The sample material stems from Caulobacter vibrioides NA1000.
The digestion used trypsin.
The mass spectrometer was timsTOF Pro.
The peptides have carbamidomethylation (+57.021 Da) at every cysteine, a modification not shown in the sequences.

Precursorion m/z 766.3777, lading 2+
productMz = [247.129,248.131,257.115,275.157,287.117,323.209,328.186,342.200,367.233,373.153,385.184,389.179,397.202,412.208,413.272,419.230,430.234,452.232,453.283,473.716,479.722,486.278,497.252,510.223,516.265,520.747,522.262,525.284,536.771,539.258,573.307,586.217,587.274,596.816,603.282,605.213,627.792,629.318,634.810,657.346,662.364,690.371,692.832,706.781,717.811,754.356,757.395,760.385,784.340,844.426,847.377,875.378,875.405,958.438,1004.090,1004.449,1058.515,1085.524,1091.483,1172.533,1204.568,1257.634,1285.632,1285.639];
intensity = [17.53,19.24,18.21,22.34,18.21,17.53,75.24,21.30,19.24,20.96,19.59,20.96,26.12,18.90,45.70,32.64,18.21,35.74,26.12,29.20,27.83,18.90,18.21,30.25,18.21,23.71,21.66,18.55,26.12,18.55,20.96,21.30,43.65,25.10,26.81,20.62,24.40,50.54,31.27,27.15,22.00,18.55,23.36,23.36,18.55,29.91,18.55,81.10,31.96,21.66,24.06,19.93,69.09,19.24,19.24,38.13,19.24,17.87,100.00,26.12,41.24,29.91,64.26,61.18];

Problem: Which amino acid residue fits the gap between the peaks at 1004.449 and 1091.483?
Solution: The difference is 87.034, which corresponds to serine (S), residue mass 87.032.

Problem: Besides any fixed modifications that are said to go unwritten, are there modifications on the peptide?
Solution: No modifications to list.

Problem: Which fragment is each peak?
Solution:
- y2, 247.129
- b3, 328.186
- y3-18, 342.200
- b9^2, 522.262
- b11-17^2, 634.810
- b6, 657.346
- b7-18, 754.356
- y6, 760.385
- y7, 875.405
- y8, 1004.449
- y9, 1091.483
- b10, 1172.533
- y10, 1204.568
- a11, 1257.634
- b11, 1285.632

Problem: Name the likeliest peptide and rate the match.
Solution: VDLLSEDDREIVE
Match probability: 99%

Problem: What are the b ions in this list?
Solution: b3, b6, b9, b10 and b11.

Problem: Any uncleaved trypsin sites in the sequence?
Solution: 1 skipped, after R9.

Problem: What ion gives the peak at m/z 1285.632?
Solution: Identity of m/z 1285.632: b11 - the first 11 residues (VDLLSEDDREI), charge 1+.

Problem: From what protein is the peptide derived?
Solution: GTPase HflX (hflX, A0A0H3C7H6), residues 338 to 350.